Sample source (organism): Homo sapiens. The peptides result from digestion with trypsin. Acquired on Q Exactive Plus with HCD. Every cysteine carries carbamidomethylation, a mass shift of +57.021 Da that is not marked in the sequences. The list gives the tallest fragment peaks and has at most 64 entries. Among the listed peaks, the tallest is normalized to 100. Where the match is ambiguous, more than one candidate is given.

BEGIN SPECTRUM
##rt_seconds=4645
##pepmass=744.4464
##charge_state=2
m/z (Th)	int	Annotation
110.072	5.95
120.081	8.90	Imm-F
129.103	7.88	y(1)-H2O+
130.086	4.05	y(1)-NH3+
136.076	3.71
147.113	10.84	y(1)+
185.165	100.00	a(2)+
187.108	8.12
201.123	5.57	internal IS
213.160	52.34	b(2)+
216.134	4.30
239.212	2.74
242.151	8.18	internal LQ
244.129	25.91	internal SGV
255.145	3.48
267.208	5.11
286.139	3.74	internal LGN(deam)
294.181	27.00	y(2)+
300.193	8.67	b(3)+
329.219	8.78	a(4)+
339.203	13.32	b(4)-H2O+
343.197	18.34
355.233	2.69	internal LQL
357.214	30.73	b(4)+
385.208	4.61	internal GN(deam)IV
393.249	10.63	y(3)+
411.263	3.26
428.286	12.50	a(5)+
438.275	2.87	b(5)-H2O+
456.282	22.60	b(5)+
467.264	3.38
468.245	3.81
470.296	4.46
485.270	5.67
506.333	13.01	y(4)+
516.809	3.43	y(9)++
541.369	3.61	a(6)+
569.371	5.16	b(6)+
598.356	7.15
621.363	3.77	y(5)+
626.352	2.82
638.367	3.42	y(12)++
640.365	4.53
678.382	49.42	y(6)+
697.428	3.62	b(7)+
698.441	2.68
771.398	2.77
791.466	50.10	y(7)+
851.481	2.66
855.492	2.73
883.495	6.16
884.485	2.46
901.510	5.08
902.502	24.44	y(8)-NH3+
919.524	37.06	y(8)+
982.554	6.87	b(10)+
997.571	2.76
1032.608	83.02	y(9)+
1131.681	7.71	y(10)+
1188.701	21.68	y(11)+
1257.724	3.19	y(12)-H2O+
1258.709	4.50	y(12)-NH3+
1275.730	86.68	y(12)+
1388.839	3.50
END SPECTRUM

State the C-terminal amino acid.
K, lysine.

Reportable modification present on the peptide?
Yes. The peptide carries the following: deamidation on N10.

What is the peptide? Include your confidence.
VISGVLQLGN(deam)IVFK
Confidence: 99%

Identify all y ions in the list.
y1, y2, y3, y4, y5, y6, y7, y8, y9, y10, y11 and y12.

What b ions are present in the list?
b2, b3, b4, b5, b6, b7 and b10.

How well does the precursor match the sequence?
m/z (calc) = 744.4452; error = +1.6 ppm.

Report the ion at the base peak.
The peak at m/z 185.165 is the ion a(2)+, which here means the first 2 residues (VI), charge 1+, minus CO.